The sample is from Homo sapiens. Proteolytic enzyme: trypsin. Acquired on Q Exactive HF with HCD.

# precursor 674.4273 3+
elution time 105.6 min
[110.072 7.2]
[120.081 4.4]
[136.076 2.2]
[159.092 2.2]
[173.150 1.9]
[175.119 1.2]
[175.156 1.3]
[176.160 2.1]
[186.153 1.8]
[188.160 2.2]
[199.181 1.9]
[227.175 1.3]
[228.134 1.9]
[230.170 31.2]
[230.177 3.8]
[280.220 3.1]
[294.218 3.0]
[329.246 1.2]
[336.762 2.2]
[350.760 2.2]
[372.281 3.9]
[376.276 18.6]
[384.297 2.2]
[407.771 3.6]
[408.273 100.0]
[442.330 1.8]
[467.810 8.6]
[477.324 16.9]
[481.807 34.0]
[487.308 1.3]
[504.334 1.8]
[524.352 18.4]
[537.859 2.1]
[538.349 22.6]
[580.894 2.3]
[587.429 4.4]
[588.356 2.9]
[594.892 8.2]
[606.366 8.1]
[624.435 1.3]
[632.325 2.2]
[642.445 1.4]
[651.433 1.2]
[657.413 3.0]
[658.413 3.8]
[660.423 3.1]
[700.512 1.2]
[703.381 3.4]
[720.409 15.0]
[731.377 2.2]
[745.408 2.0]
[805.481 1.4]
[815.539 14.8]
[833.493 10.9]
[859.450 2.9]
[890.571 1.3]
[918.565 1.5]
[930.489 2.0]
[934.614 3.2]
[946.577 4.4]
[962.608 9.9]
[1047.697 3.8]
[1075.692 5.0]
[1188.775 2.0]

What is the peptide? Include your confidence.
[TMT6plex]-K[TMT6plex]LDFIILNETK[TMT6plex]
Match probability: 99%

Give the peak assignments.
imm(F) = 120.081 | int. II-CO = 199.181 | int. II = 227.175 | int. LN = 228.134 | whole tag = 230.170 | b1++ = 294.218 | b2++ = 350.760 | y1 = 376.276 | b3++ = 408.273 | y2 = 477.324 | b4++ = 481.807 | b5++ = 538.349 | b1 = 587.429 | y3-H2O = 588.356 | b6++ = 594.892 | y3 = 606.366 | b7++ = 651.433 | b2 = 700.512 | y4-NH3 = 703.381 | y4 = 720.409 | b3 = 815.539 | y5 = 833.493 | a4 = 934.614 | y6 = 946.577 | b4 = 962.608 | a5 = 1047.697 | b5 = 1075.692 | b6 = 1188.775

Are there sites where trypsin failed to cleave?
Cleavage was missed after K1, for a total of 1.